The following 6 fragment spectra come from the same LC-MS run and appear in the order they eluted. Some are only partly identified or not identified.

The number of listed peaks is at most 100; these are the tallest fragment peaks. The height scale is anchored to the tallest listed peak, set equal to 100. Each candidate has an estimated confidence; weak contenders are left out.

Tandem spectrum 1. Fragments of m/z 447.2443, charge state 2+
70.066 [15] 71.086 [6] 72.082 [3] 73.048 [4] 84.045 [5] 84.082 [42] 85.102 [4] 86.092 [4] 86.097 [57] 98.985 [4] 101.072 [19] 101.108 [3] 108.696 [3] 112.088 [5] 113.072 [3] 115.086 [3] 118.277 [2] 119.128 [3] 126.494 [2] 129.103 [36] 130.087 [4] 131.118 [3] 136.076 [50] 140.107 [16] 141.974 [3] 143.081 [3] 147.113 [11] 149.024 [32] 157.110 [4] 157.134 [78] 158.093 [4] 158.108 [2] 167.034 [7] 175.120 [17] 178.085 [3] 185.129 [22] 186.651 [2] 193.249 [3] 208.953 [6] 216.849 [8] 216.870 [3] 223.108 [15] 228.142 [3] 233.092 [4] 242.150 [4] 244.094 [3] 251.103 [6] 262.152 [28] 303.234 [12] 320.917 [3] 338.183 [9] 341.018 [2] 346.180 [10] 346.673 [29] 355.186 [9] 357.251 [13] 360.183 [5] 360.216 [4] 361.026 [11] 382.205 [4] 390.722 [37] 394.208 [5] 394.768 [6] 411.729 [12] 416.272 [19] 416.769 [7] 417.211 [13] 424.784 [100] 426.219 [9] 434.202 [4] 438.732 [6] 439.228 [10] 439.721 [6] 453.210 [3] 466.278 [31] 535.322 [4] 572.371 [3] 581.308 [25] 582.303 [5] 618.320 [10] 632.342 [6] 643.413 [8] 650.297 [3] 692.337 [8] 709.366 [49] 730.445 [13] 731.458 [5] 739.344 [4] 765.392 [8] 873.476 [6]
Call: ALQDYRK (fair, 75%) / none of these (speculative, 25%)
Measured neutral mass: 892.474 Da
Fragment matches: 157.13 (a2+) | 86.10 (Imm-L/I) | 136.08 (Imm-Y) | 709.37 (y5+) | 84.08 (Imm-K-NH3) | 129.10 (y1-H2O+) | 466.28 (y3+) | 346.67 (y5-NH3++) | 581.31 (y4+) | 185.13 (b2+) | 101.07 (Imm-Q) | 411.73 (y6++) | 147.11 (y1+) | 346.18 (y5-H2O++) | 355.19 (y5++) | 692.34 (y5-NH3+) | 438.73 (parent-NH3++) | 84.05 (Imm-Q-NH3) | 112.09 (Imm-R-NH3) | 130.09 (y1-NH3+) | 101.11 (Imm-K)

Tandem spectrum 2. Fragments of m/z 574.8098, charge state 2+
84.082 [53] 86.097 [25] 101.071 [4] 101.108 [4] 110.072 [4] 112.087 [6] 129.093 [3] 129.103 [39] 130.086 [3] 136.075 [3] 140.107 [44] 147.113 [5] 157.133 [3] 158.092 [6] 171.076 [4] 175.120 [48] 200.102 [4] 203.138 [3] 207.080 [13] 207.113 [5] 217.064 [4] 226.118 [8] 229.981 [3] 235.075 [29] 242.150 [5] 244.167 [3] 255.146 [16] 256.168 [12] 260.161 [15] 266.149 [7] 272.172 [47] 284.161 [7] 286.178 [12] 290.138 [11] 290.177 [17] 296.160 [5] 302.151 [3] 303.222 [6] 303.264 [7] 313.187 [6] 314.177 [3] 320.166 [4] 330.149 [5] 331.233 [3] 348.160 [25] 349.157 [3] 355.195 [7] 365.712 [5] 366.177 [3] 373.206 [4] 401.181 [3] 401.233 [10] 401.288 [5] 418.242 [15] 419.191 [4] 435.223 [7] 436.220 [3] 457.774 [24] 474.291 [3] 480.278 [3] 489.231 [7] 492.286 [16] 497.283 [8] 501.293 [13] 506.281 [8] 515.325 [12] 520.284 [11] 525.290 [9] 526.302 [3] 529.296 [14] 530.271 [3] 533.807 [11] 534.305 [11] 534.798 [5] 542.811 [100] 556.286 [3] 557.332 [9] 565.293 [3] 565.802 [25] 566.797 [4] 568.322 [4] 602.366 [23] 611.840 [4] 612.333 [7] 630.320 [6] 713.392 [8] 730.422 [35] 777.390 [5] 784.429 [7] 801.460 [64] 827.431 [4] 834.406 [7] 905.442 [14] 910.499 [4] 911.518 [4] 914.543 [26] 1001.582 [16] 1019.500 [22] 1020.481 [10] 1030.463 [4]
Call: M[Oxidation]SLAQK[Propionyl]KDR (good, 90%)
Intensity explained: 54%
From protein: Large ribosomal subunit protein uL18 (RPL5, P46777)
Protein positions: 271-279
Taxon: Homo sapiens
Measured neutral mass: 1147.605 Da
Stretches of unproven order: K7-D8
Fragment matches: 542.81 (parent-CH4SO++) | 801.46 (y6+) | 84.08 (Imm-K-NH3) | 175.12 (y1+) | 730.42 (y5+) | 235.08 (b2+) | 914.54 (y7+) | 348.16 (b3+) | 86.10 (Imm-L/I) | 565.80 (parent-H2O++) | 457.77 (y7++) | 602.37 (y4+) | 492.29 (y8-H2O++) | 1001.58 (y8+) | 418.24 (y3+) | 501.29 (y8++) | 207.08 (a2+) | 401.23 (y6++) | 713.39 (y5-NH3+) | 284.16 (b3-CH4SO+) | 355.20 (b4-CH4SO+) | 784.43 (y6-NH3+) | 158.09 (y1-NH3+) | 112.09 (Imm-R-NH3) | 313.19 (int LAQ) | 365.71 (y5++) | 330.15 (b3-H2O+) | 217.06 (b2-H2O+) | 419.19 (b4+) | 910.50 (b8-CH4SO+) | 101.11 (Imm-K) | 320.17 (a3+) | 171.08 (b2-CH4SO+) | 101.07 (Imm-Q) | 401.18 (b4-H2O+)

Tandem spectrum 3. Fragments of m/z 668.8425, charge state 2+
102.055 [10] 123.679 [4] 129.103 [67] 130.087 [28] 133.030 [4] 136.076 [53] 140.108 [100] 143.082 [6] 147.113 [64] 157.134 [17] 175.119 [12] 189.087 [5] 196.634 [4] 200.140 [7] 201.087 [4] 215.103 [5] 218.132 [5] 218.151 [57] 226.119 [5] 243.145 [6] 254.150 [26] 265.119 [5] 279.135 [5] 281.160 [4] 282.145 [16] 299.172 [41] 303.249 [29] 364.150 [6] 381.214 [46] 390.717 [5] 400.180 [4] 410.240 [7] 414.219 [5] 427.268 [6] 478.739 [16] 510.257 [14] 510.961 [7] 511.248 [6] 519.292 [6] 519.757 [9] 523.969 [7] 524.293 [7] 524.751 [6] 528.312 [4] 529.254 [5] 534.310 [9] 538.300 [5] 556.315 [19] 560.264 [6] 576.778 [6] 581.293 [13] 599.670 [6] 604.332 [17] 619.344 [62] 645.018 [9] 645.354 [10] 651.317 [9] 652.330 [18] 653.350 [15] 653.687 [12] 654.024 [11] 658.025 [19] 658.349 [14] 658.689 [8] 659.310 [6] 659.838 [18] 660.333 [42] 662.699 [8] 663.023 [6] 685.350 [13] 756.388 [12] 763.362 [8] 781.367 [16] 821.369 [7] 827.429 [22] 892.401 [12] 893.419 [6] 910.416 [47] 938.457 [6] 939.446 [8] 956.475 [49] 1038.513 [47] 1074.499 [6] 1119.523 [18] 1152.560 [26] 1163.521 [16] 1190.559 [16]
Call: K[Propionyl]NKEEAAEYAK (tentative, 55%) / [Propionyl]-KNKEEAAEYAK (speculative, 35%)
Same sequence; the site is what is uncertain.
From protein: Small ribosomal subunit protein eS6 (RPS6, P62753)
Protein positions: 201-211
Taxon: Homo sapiens
Measured neutral mass: 1335.670 Da
Fragment matches (first sequence): 129.10 (y1-H2O+) | 147.11 (y1+) | 218.15 (y2+) | 136.08 (Imm-Y) | 956.48 (b8+) | 910.42 (y8+) | 1038.51 (y9+) | 381.21 (y3+) | 660.33 (parent-NH3++) | 299.17 (b2+) | 130.09 (y1-NH3+) | 1152.56 (y10+) | 827.43 (b7+) | 556.32 (b4+) | 652.33 (y6+) | 1119.52 (b9+) | 659.84 (parent-H2O++) | 157.13 (a1+) | 282.15 (b2-NH3+) | 1190.56 (b10+) | 781.37 (y7+) | 478.74 (b8++) | 510.26 (y4+) | 581.29 (y5+) | 685.35 (b5+) | 756.39 (b6+) | 892.40 (y8-H2O+) | 102.06 (Imm-E) | 519.76 (y9++) | 939.45 (b8-NH3+) | 763.36 (y7-H2O+) | 410.24 (b3-NH3+) | 200.14 (y2-H2O+) | 243.15 (int NK) | 560.26 (b9++) | 143.08 (int AA) | 576.78 (y10++) | 427.27 (b3+) | 511.25 (y9-NH3++) | 938.46 (b8-H2O+) | 364.15 (int AEY) | 414.22 (b7++) | 538.30 (b4-H2O+) | 528.31 (a4+) | 281.16 (b2-H2O+) | 201.09 (int EA)

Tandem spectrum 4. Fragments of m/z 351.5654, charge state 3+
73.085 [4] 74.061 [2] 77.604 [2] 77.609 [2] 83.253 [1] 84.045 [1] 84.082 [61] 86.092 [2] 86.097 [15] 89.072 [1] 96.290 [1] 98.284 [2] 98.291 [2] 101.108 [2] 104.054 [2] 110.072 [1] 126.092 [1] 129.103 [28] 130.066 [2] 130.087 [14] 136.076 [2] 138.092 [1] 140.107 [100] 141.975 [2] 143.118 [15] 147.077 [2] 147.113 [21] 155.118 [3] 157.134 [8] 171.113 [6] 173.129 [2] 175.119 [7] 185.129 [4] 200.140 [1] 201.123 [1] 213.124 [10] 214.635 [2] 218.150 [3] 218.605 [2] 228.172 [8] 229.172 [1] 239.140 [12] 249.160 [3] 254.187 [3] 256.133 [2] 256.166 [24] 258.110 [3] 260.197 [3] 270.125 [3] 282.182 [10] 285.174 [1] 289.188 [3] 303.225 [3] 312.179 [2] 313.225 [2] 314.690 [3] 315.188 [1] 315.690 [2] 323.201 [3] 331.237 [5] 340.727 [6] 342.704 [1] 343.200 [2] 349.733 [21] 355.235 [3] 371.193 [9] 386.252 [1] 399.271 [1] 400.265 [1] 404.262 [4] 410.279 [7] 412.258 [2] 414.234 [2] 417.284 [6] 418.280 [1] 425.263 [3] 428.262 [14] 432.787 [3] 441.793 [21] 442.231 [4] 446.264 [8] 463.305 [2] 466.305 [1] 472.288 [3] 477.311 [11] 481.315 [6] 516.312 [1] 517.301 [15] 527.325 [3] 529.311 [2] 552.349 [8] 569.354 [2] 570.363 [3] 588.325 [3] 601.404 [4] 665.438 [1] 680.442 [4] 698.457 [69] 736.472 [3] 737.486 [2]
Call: VAK[Propionyl]PK[Propionyl]KAAK (good, 90%)
Intensity explained: 45%
From protein: Histone H1.2 (H1-2, P16403)
Protein positions: 179-187
Taxon: Homo sapiens
Measured neutral mass: 1051.674 Da
Stretches of unproven order: none
Fragment matches: 698.46 (y6+) | 84.08 (Imm-K-NH3) | 129.10 (y1-H2O+) | 147.11 (y1+) | 441.79 (y7++) | 349.73 (y6++) | 143.12 (a2+) | 130.09 (y1-NH3+) | 477.31 (y8++) | 552.35 (int PK[Propionyl]KAA) | 410.28 (int PK[Propionyl]K) | 481.32 (int PK[Propionyl]KA) | 417.28 (y4+) | 171.11 (b2+) | 601.40 (y5+) | 289.19 (y3+) | 218.15 (y2+) | 355.24 (b3+) | 101.11 (Imm-K) | 74.06 (y1++) | 200.14 (y2-H2O+) | 466.31 (int K[Propionyl]PK[Propionyl]) | 399.27 (y4-H2O+) | 201.12 (y2-NH3+)

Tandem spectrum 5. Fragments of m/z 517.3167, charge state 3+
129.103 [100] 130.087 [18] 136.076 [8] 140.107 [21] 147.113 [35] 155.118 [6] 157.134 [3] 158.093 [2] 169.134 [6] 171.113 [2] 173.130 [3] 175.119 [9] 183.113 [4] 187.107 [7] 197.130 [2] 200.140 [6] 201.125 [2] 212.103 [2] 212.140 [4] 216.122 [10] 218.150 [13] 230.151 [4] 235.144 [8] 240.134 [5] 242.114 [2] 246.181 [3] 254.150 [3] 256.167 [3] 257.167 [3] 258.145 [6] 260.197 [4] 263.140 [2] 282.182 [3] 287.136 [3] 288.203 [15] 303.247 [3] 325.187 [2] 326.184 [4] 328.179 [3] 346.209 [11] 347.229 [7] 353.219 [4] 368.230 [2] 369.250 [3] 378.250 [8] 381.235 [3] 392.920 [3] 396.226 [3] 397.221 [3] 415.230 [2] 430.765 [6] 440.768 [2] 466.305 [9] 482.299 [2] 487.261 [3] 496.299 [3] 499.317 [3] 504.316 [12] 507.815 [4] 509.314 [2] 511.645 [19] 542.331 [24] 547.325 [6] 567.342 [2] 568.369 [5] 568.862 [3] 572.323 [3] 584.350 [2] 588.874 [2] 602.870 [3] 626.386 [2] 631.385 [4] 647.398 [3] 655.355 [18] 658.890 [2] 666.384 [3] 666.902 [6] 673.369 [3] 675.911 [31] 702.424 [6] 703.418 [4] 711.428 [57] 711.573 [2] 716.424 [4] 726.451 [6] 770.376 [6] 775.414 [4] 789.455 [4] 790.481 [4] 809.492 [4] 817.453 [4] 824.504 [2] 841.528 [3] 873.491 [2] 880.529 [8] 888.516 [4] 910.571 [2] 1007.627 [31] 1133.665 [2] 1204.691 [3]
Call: KAGGTKPK[Propionyl]K[Propionyl]PVGAAK (good, 90%)
Intensity explained: 62%
From protein: Histone H1.2 (H1-2, P16403)
Protein positions: 122-136
Taxon: Homo sapiens
Measured neutral mass: 1548.928 Da
Stretches of unproven order: G4-T5, P10-V11
Fragment matches: 129.10 (y1-H2O+) | 711.43 (y14++) | 147.11 (y1+) | 1007.63 (y9+) | 675.91 (y13++) | 542.33 (y6+) | 511.65 (parent-NH3+++) | 130.09 (y1-NH3+) | 218.15 (y2+) | 504.32 (y9++) | 346.21 (y4+) | 466.31 (int PK[Propionyl]K[Propionyl]) | 200.14 (b2+) | 726.45 (y7+) | 702.42 (b14++) | 666.90 (b13++) | 169.13 (int PV-CO) | 568.37 (y10++) | 240.13 (b3-NH3+) | 183.11 (b2-NH3+) | 212.14 (int TK-H2O) | 230.15 (int TK) | 631.39 (b12++) | 397.22 (b5-H2O+) | 369.25 (int K[Propionyl]K[Propionyl]) | 602.87 (b11++) | 287.14 (int AGGT) | 396.23 (int PVGAA) | 282.18 (int PK[Propionyl]) | 254.15 (int PVG) | 647.40 (y12++) | 496.30 (b9-NH3++) | 910.57 (y8+) | 415.23 (b5+) | 325.19 (int PVGA) | 197.13 (int PV) | 824.50 (b8+) | 201.13 (y2-NH3+)

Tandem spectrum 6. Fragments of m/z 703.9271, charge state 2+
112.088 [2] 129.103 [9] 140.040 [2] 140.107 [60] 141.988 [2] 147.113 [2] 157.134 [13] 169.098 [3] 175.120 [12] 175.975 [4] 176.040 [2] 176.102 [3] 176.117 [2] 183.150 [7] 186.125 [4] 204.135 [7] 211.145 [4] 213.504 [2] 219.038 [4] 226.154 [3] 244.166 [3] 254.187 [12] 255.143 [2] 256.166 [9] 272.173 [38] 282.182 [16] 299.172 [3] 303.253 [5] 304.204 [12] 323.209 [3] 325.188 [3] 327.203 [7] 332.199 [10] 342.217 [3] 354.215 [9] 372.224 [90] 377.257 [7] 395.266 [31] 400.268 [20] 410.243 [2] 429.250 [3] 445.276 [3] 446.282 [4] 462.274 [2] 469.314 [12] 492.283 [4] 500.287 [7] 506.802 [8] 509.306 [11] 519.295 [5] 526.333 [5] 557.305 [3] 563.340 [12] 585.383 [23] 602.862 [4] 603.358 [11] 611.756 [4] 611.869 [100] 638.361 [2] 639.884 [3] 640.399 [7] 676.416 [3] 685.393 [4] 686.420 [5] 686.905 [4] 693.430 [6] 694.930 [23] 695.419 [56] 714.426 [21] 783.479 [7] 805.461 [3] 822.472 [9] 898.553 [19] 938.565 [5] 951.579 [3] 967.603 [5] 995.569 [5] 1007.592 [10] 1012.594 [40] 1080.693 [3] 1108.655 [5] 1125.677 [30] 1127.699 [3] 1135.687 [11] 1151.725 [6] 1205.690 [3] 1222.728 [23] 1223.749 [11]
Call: K[Propionyl]PLNK[Propionyl]EGKKPR (fair, 80%) / [Propionyl]-KPLNK[Propionyl]EGKKPR (speculative, 10%)
Same sequence; the site is what is uncertain.
From protein: Small ribosomal subunit protein eS6 (RPS6, P62753)
Protein positions: 160-170
Taxon: Homo sapiens
Measured neutral mass: 1405.840 Da
Fragment matches (first sequence): 611.87 (y10++) | 695.42 (parent-NH3++) | 1012.59 (y8+) | 272.17 (y2+) | 395.27 (b3+) | 1125.68 (y9+) | 1222.73 (y10+) | 585.38 (y5+) | 694.93 (parent-H2O++) | 714.43 (y6+) | 400.27 (y3+) | 898.55 (y7+) | 282.18 (b2+) | 157.13 (a1+) | 175.12 (y1+) | 563.34 (y9++) | 254.19 (a2+) | 509.31 (b4+) | 603.36 (y10-NH3++) | 1135.69 (b9+) | 1007.59 (b8+) | 822.47 (b6+) | 506.80 (y8++) | 377.26 (b3-H2O+) | 183.15 (int PL-CO) | 693.43 (b5+) | 1108.66 (y9-NH3+) | 995.57 (y8-NH3+) | 602.86 (y10-H2O++) | 211.15 (int PL) | 186.13 (int GK) | 492.28 (b4-NH3+) | 226.15 (int KP) | 299.17 (int NK[Propionyl]) | 325.19 (int PLN) | 255.14 (y2-NH3+) | 112.09 (Imm-R-NH3)

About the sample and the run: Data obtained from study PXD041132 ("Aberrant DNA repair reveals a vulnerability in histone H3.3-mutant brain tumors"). The analysed material came from Homo sapiens. Conditions of this sample: strain: U2OS; material: cells (histone gel bands from total extract). enzyme=trypsin. For these measurements the instrument was Q Exactive HF and fragmentation was done by HCD.